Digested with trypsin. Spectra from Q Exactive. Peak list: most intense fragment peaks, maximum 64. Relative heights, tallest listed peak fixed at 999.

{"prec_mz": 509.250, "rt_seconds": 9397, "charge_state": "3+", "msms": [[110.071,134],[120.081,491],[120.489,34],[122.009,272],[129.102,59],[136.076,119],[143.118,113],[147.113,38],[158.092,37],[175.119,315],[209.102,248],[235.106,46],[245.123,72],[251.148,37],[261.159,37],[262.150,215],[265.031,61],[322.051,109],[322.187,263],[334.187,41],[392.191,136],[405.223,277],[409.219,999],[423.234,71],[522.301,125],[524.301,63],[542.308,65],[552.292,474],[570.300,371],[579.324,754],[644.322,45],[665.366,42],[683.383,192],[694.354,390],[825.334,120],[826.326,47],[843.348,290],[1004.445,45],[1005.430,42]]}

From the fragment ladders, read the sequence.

Given a precursor m/z of 509.250 and a charge of 3+, the neutral mass equals 1524.728 Da.

y ions in order from the C-terminus, measured from water plus a proton (19.018):
y1 175.119: +156.101 = R
y2 262.150: +87.031 = S
y3 409.219: +147.069 = F
y4 522.301: +113.082 = L/I
y5 579.324: +57.023 = G
y6 694.354: +115.030 = D
y7 843.348: +148.994 = C(+45.99)
The whole peptide (MH+) lies 682.39 above the last y ion, matching residues left unassigned

b series, N-terminal end first, starting from the mass of a proton (1.007):
b2 209.102: +208.095 = a gap, perhaps A + H
b3 322.187: +113.085 = L/I
b4 423.234: +101.047 = T
b5 570.300: +147.066 = F
b6 683.383: +113.083 = L/I

Sequence with mass gaps: (208.095 Da)LTFLC[Methylthio]DGLFSR. I and L are not distinguished.

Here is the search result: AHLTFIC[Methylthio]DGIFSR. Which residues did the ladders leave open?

The gap of 208.095 is AH, calculated 208.096.
Calculated mass 1524.722 Da; observed 1524.728 Da.

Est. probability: 0.99
Marked peaks:
175.119  y1
262.150  y2
409.219  y3
522.301  y4
579.324  y5
694.354  y6
843.348  y7
209.102  b2
322.187  b3
423.234  b4
570.300  b5
683.383  b6
158.092  y1-NH3
245.123  y2-NH3
392.191  y3-NH3
825.334  y7-H2O
826.326  y7-NH3
405.223  b4-H2O
552.292  b5-H2O
542.308  a5
235.106  int. FS
251.148  int. HL
261.159  int. FI
265.031  int. C[Methylthio]D
322.051  int. C[Methylthio]DG
110.071  immonium H
120.081  immonium F